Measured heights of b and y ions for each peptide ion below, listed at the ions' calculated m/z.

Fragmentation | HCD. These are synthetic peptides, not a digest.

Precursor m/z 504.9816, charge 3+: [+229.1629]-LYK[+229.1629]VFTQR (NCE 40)
175.12 999 y1
303.18 100 y2
343.25 360 b1
404.23 110 y3
432.29 719 b3^2
481.83 599 b4^2
504.31 80 y6^2
506.32 180 b2
551.29 160 y4
555.36 390 b5^2
585.85 240 y7^2
605.88 140 b6^2
650.36 150 y5
669.91 160 b7^2
863.58 10 b3
962.64 10 b4
1007.62 20 y6
1170.68 20 y7

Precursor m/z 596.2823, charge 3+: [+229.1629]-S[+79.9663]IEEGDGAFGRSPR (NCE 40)
175.12 120 y1
272.17 80 y2
286.67 20 y5^2
359.20 90 y3
360.20 40 y6^2
395.72 20 y7^2
397.17 60 b1
424.23 999 y8^2
481.74 20 y9^2
510.25 130 b2
572.33 20 y5
574.78 70 y11^2
639.30 90 b3
695.84 30 y13^2
847.45 20 y8
940.39 10 b6
997.41 10 b7

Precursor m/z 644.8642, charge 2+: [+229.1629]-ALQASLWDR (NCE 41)
175.12 999 y1
290.15 60 y2
301.21 410 b1
414.29 260 b2
476.23 30 y3
542.35 330 b3
589.31 60 y4
613.39 270 b4
676.34 60 y5
700.42 400 b5
747.38 80 y6
813.50 120 b6
875.44 40 y7
988.52 100 y8
1114.61 80 b8

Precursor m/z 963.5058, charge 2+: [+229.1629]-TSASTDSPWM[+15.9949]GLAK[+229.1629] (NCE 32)
331.22 180 b1
376.28 410 y1
418.25 130 b2
447.31 290 y2
489.29 190 b3
524.30 20 y7^2
560.40 80 y3
576.32 150 b4
617.42 280 y4
677.37 90 b5
764.45 60 y5
792.39 999 b6
879.43 370 b7
950.53 20 y6
976.48 30 b8
1047.59 120 y7
1162.56 100 b9
1249.64 30 y9
1309.59 30 b10
1350.69 20 y10
1366.61 20 b11
1437.72 30 y11
1479.70 40 b12
1508.76 20 y12
1550.74 40 b13
1595.79 30 y13

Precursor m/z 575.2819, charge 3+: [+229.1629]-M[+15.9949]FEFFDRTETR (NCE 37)
175.12 290 y1
276.17 999 y2
331.68 539 y5^2
377.21 70 b1
389.20 30 y6^2
405.21 70 y3
462.73 20 y7^2
506.26 210 y4
524.27 100 b2
536.26 400 y8^2
600.79 40 y9^2
609.79 10 b7^2
653.32 140 b3
662.36 40 y5
674.32 180 y10^2
724.84 90 b9^2
775.36 20 b10^2
800.39 80 b4
1062.48 20 b6
1200.56 20 y9

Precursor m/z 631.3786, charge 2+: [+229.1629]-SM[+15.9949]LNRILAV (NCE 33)
118.09 57 y1
189.12 328 y2
302.21 86 y3
317.20 328 b1
424.24 742 b5^2
464.24 185 b2
480.78 257 b6^2
537.32 999 b7^2
571.39 157 y5
572.84 885 b8^2
577.32 157 b3
685.44 143 y6
691.36 86 b4
798.52 214 y7

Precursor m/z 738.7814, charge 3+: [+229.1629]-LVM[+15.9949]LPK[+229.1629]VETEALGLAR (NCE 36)
175.12 519 y1
246.16 40 y2
343.25 619 b1
416.26 80 y4
442.32 370 b2
529.35 50 y5
578.88 130 b6^2
589.36 150 b3
600.38 260 y6
628.41 100 b7^2
692.94 130 b8^2
702.44 170 b4
708.42 50 y11^2
729.43 110 y7
743.46 40 b9^2
756.95 999 y12^2
807.98 160 b10^2
813.49 320 y13^2
830.47 330 y8
843.50 180 b11^2
887.01 90 y14^2
900.04 90 b12^2
928.55 260 b13^2
936.54 150 y15^2
959.52 250 y9
985.09 80 b14^2
1020.61 110 b15^2
1058.58 210 y10
1415.84 30 y11
1512.89 200 y12
1625.98 30 y13